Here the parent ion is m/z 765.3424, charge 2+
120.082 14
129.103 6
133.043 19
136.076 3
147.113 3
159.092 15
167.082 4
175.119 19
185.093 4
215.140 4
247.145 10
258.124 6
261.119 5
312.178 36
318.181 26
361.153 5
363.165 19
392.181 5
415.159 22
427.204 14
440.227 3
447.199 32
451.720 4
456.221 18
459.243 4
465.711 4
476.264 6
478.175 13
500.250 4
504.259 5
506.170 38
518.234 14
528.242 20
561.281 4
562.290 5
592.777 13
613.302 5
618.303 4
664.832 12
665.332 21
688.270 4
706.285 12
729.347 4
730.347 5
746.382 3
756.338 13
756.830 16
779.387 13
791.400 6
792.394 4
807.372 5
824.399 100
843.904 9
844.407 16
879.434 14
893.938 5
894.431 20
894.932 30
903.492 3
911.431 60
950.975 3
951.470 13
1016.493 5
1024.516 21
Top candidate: [-17.0265]-QSFC[+57.0215]LSPNSVDHR, almost certain
PTMs: cyclisation to pyroglutamate on the N-terminus and carbamidomethylation on C4
Chemical formula: C64H96N20O22S
Monoisotopic mass: 1528.6729 Da
Matched intensity: 51%
Cleavages seen: 8 of 12
Source protein: Zinc finger protein 250 (ZNF250, P15622)
Protein's organism: Homo sapiens
Marked peaks:
120.082 14 imm. F
129.103 6 ?
133.043 19 imm. C(cam)
136.076 3 ?
147.113 3 ?
159.092 15 ?
167.082 4 internal SP-H2O
175.119 19 y_1
185.093 4 internal SP
215.140 4 ?
247.145 10 ?
258.124 6 ?
261.119 5 ?
312.178 36 y_2
318.181 26 ?
361.153 5 internal C[+57.0215]LS
363.165 19 ?
392.181 5 ?
415.159 22 ?
427.204 14 y_3
440.227 3 ?
447.199 32 ?
451.720 4 ?
456.221 18 y_8^2
459.243 4 ?
465.711 4 ?
476.264 6 ?
478.175 13 a_4
500.250 4 ?
504.259 5 ?
506.170 38 b_4
518.234 14 ?
528.242 20 ?
561.281 4 ?
562.290 5 ?
592.777 13 y_10^2
613.302 5 y_5
618.303 4 ?
664.832 12 ?
665.332 21 ?
688.270 4 b_6-H2O
706.285 12 b_6
729.347 4 ?
730.347 5 ?
746.382 3 ?
756.338 13 prec-H2O^2
756.830 16 prec-NH3^2
779.387 13 ?
791.400 6 ?
792.394 4 ?
807.372 5 y_7-NH3
824.399 100 y_7
843.904 9 ?
844.407 16 ?
879.434 14 ?
893.938 5 ?
894.431 20 ?
894.932 30 ?
903.492 3 ?
911.431 60 y_8
950.975 3 ?
951.470 13 ?
1016.493 5 ?
1024.516 21 y_9

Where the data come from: Species of origin: Homo sapiens. The sample: strain: U2OS; treatment: hydroxyurea; time: 2 h; extract: His10-SUMO-2 conjugate purification (denaturing). The proteins underwent trypsin digestion. Acquired with HCD fragmentation.